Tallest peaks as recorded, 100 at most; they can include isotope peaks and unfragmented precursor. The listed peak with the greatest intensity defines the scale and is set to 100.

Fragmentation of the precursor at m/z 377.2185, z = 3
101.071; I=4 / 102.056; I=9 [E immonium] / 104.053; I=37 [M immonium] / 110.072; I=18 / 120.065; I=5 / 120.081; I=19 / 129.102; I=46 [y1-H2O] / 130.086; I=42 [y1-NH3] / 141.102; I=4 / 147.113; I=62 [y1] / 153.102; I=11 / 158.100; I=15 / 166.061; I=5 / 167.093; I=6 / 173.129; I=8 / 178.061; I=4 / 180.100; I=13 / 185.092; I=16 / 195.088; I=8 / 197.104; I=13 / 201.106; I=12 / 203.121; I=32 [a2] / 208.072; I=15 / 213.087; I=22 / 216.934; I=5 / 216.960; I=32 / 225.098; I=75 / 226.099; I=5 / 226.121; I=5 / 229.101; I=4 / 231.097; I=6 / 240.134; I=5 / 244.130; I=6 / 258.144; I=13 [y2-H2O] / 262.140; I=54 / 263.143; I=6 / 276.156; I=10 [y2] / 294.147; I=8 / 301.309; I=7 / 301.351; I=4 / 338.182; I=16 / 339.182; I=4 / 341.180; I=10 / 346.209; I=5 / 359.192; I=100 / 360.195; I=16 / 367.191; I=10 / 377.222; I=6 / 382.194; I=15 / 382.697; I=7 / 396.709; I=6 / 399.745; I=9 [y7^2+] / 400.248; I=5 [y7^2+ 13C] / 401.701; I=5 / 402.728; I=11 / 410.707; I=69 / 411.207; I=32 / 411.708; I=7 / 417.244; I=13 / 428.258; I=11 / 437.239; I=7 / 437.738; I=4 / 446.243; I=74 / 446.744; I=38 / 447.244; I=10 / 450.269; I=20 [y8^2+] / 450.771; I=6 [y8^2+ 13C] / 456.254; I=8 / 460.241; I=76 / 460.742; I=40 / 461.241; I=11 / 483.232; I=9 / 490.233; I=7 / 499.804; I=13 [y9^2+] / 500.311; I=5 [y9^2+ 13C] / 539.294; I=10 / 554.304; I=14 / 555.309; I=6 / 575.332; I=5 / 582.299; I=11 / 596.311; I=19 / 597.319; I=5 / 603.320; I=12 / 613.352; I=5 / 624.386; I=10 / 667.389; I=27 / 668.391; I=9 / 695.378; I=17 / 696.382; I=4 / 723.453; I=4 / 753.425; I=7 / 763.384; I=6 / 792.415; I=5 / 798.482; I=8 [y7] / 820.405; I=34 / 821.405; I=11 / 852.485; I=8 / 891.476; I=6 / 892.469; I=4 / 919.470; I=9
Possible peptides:
1. MVTPRGVIEK [confident, 99%]
PTMs: none; Formula: C49H88N14O14S; Theoretical neutral mass: 1128.6325 Da; Error: +1.0 ppm; Matched intensity: 20%; Bonds covered: 5 of 9; Organism: Mus musculus; Measured neutral mass: 1128.634 Da

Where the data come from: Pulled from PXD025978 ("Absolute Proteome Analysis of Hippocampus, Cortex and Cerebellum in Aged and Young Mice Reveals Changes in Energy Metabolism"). The sample was taken from Mus musculus. Conditions of this sample: strain: C57BL/10J; extract: SDS lysate, MED FASP LysC and trypsin digest. The proteins were cleaved with trypsin. Peptides were fragmented with HCD and the spectra were recorded on Q Exactive HF.